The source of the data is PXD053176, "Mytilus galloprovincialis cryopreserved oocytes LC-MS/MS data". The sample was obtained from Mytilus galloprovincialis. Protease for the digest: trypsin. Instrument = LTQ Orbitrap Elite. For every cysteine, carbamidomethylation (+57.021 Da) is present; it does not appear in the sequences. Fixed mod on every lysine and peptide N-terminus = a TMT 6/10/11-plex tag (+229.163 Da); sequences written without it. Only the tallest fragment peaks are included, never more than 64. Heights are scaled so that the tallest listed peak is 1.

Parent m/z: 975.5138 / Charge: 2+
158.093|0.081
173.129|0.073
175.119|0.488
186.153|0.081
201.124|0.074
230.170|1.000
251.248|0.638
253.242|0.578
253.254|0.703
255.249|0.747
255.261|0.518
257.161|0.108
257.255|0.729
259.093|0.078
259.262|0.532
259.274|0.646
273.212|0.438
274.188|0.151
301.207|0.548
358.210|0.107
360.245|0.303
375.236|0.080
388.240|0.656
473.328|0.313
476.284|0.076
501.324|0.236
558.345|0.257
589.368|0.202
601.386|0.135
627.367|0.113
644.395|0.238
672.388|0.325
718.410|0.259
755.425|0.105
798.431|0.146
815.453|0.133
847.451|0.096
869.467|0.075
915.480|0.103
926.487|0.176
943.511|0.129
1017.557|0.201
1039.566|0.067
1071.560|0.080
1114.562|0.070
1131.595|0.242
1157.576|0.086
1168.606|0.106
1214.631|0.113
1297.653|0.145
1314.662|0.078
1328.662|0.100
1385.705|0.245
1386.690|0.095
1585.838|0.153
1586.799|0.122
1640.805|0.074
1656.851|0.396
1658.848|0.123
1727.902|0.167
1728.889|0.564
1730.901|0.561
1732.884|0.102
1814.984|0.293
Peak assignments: 175.119 is y1 +R, 274.188 is y2 +V, 375.236 is y3 +T, 476.284 is y4 +T, 589.368 is y5 +I, 718.410 is y6 +E, 847.451 is y7 +E, 1017.557 is y9 +GI, 1131.595 is y10 +N, 301.207 is b1 +A, 388.240 is b2 +S, 501.324 is b3 +I, 558.345 is b4 +G, 672.388 is b5 +N, 158.093 is y1-NH3, 257.161 is y2-NH3, 358.210 is y3-NH3, 943.511 is y8-NH3, 1214.631 is y11-CH4SO, 1385.705 is y13-CH4SO, 755.425 is b6-CH4SO, 869.467 is b7-CH4SO, 926.487 is b8-CH4SO, 1297.653 is b11-CH4SO, 273.212 is a1, 360.245 is a2, 473.328 is a3, 644.395 is a5, 230.170 is whole tag
Potential peptides:
* ASIGNM[Oxidation]NGIEEITTVR, high, 99%
Monoisotopic mass: 1949.0091 Da
From protein: VWFD domain-containing protein (MGAL_10B092382A, A0A8B6HNF8)
Precursor neutral mass: 1949.013 Da
Stretches of unproven order: G8-I9